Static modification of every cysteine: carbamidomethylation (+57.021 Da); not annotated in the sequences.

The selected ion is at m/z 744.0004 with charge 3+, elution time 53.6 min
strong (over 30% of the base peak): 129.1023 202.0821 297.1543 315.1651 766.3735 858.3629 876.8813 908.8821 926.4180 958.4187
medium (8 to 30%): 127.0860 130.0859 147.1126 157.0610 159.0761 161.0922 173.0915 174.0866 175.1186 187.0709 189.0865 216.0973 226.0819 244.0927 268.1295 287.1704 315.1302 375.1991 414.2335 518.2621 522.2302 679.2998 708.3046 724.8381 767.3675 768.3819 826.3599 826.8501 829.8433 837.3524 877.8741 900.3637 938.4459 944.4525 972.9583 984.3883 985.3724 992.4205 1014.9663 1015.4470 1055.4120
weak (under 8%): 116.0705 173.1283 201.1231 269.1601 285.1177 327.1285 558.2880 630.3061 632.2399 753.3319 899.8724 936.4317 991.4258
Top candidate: NSLVTGGEDDRM(+15.99)SVNSGSSSSK (confidence 90%)
Mods: oxidation on M12; Formula: C85H144N28O40S; Precursor error: -1.0 ppm; Intensity explained: 62%; Organism: Homo sapiens; Neutral mass: 2228.979 Da; Order taken from the database: N1-S2, G7-D9, D10-V14, N15-S19
Matched peaks: 147.1126 -> y1; 161.0922 -> y3++; 753.3319 -> y8; 679.2998 -> y13++; 829.8433 -> y16++; 858.3629 -> y17++; 908.8821 -> y18++; 958.4187 -> y19++; 1014.9663 -> y20++; 202.0821 -> b2; 315.1651 -> b3; 414.2335 -> b4; 129.1023 -> y1-H2O; 130.0859 -> y1-NH3; 826.3599 -> y17-CH4SO++; 876.8813 -> y18-CH4SO++; 899.8724 -> y18-H2O++; 900.3637 -> y18-NH3++; 926.4180 -> y19-CH4SO++; 297.1543 -> b3-H2O; 174.0866 -> a2; 287.1704 -> a3; 159.0761 -> TG internal; 173.1283 -> SL-CO internal; 187.0709 -> GE internal; 201.1231 -> SL internal; 216.0973 -> TGG internal; 226.0819 -> GGE-H2O internal; 244.0927 -> GGE internal

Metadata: Source species: Homo sapiens. Conditions of this sample: strain: primary erythroid progenitor (CFU-E) cells; material: whole cell lysate; clinical group: healthy donor; treatment: unstimulated, growth factor deprived; method: label-free LC-MS/MS, Q Exactive. The protease used was trypsin. Fragmented by HCD.